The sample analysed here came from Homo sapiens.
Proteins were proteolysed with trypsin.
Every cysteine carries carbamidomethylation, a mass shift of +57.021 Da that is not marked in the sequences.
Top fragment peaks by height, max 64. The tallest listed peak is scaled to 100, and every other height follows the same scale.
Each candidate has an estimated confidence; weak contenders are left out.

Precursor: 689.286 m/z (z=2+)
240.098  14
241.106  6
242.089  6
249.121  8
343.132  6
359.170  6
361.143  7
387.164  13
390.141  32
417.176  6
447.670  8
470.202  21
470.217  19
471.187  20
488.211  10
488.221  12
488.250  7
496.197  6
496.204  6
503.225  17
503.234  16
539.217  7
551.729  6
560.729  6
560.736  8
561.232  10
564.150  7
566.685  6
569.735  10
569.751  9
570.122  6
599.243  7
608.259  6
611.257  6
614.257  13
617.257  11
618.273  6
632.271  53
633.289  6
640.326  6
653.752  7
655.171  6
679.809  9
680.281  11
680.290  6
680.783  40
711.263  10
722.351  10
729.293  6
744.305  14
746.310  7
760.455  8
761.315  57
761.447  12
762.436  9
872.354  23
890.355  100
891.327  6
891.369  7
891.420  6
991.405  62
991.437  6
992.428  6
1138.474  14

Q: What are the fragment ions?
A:
- y6+, 890.355
- y7+, 991.405
- y5+, 761.315
- y4+, 632.271
- precursor-NH3++, 680.783
- y2+, 390.141
- y6-H2O+, 872.354
- b4-H2O+, 470.202
- b4-NH3+, 471.187
- y3+, 503.225
- b2+, 240.098
- y8+, 1138.474
- b3+, 387.164
- y4-H2O+, 614.257
- precursor-H2O++, 680.281
- b5+, 617.257
- y8++, 569.735
- y8-NH3++, 561.232
- b4+, 488.211
- y8-H2O++, 560.736
- internal-FT, 249.121
- b6+, 746.310
- b5-H2O+, 599.243
- a3+, 359.170
- y7++, 496.204

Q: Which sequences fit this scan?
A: (-17.03)-QQFTEEEIY(+79.97)K
Assignment confidence: very high, 99%

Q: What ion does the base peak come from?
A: m/z: 890.355 | Ion: y6+ | Description: the last 6 residues (EEEIYK), charge 1+

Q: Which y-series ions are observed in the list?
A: y2, y3, y4, y5, y6, y7 and y8.

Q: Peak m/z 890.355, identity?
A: mz=890.355; ion=y6+; description=the last 6 residues (EEEIYK), charge 1+

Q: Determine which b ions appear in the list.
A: b2, b3, b4, b5 and b6.